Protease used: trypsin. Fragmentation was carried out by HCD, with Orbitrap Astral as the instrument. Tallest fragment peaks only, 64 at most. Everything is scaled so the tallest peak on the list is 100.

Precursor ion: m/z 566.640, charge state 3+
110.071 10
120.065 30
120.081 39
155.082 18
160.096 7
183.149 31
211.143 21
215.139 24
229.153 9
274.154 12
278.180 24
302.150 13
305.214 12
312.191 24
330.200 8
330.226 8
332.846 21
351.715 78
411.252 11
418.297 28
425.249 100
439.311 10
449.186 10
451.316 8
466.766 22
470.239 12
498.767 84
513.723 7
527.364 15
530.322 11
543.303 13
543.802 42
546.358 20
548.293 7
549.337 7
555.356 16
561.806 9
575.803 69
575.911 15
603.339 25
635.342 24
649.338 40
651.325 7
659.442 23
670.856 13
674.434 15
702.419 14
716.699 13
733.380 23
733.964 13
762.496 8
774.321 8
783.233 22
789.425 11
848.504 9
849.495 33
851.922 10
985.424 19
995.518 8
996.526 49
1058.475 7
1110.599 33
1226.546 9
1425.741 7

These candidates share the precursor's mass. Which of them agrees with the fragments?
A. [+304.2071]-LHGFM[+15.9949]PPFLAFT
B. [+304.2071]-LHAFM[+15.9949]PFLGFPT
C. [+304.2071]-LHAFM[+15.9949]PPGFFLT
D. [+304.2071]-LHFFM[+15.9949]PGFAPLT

Option: D; peptide: [+304.2071]-LHFFM[+15.9949]PGFAPLT.

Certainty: 99%
Annotated peaks: imm(H) at 110.07 | y1+ at 120.07 | imm(F) at 120.08 | int PG at 155.08 | int PL-CO at 183.15 | int PL at 211.14 | y2-H2O+ at 215.14 | b2++ at 278.18 | int PGF at 302.15 | cleaved tag at 305.21 | y3-H2O+ at 312.19 | y3+ at 330.20 | b3++ at 351.72 | b1+ at 418.30 | b4++ at 425.25 | int FM[+15.9949]PG at 449.19 | int PGFAP at 470.24 | b5++ at 498.77 | a2+ at 527.36 | b2+ at 555.36 | b7++ at 575.80 | b8++ at 649.34 | a3+ at 674.43 | b3+ at 702.42 | b10++ at 733.38 | b4+ at 849.50 | b5+ at 996.53